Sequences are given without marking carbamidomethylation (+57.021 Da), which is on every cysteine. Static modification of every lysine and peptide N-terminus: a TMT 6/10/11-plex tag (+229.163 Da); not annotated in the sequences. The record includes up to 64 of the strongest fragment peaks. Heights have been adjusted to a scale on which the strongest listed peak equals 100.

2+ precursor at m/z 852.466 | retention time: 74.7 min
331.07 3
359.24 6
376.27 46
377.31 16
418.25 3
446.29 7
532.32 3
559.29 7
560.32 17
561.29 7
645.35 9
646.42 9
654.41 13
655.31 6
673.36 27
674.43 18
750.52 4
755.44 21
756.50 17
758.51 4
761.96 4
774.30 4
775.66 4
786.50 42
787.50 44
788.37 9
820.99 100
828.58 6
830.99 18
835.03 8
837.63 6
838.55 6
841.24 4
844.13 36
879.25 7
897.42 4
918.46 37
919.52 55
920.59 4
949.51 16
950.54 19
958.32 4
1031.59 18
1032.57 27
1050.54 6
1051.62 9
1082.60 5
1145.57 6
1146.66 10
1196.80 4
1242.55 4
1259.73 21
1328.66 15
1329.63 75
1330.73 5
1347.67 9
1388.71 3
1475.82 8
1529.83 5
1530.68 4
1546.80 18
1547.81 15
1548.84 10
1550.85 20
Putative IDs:
#1 SENLIYTYDK [99%]
Modifications: only the fixed ones
Share of listed intensity explained: 35%
Cleavages seen: 7 of 9
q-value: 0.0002
Matched peaks: [(359.24, "y1-NH3"), (376.27, "y1"), (377.31, "y1 isotope"), (418.25, "a2"), (446.29, "b2"), (532.32, "a3"), (560.32, "b3"), (561.29, "b3 isotope"), (645.35, "a4"), (654.41, "y3"), (673.36, "b4"), (755.44, "y4"), (758.51, "a5"), (786.50, "b5"), (918.46, "y5"), (949.51, "b6"), (1031.59, "y6"), (1032.57, "b7-H2O"), (1050.54, "b7"), (1328.66, "b9")]

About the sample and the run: Species: Homo sapiens. Recorded for this sample: fraction: 2. The digesting enzyme was trypsin. Acquired on Orbitrap Fusion Lumos with CID. Low-resolution MS/MS; allow 0.5 m/z on fragment masses.